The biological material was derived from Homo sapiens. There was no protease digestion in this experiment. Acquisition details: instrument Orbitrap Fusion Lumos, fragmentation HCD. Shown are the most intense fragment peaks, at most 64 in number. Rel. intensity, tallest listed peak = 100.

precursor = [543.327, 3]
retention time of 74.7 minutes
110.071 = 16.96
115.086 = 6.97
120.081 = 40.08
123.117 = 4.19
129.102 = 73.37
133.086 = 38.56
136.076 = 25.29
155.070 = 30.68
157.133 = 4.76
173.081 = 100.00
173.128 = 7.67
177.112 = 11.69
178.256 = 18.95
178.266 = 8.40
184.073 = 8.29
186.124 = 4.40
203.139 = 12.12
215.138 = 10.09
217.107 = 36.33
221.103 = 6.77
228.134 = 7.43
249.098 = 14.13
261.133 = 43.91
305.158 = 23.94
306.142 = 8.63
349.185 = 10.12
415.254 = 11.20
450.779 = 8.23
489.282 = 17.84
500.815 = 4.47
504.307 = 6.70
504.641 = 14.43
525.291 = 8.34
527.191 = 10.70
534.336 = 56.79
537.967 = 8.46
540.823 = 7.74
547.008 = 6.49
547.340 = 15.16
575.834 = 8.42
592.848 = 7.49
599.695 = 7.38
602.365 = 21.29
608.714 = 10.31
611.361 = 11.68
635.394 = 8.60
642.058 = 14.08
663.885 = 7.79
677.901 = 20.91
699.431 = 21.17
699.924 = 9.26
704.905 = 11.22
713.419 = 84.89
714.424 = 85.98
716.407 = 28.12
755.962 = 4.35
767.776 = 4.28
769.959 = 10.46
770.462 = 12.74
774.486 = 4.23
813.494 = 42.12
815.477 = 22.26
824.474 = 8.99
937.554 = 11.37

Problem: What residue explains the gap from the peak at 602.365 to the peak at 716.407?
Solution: The spacing of 114.042 matches asparagine (N), whose residue mass is 114.043.

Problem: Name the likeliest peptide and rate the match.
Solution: KNFVINVVNRLGAIA
Estimated probability: 0.99
Next best: nothing close

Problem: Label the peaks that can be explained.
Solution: 203.139: y(2), 714.424: y(7), 813.494: y(8), 489.282: b(4), 602.365: b(5), 716.407: b(6), 815.477: b(7), 592.848: b(10)++, 677.901: b(12)++, 713.419: b(13)++, 769.959: b(14)++, 704.905: b(13)-NH3++, 120.081: imm(F), 770.462: b(14)++ isotope

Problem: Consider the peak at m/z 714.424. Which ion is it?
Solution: The ion at m/z 714.424 is y(7), corresponding to the last 7 residues (NRLGAIA), charge 1+.

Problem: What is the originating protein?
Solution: Collagen alpha-2(VI) chain (COL6A2, P12110), residues 635 to 649.

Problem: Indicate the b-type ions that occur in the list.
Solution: b4, b5, b6, b7, b10, b12, b13 and b14.

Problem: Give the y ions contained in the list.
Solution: y2, y7 and y8.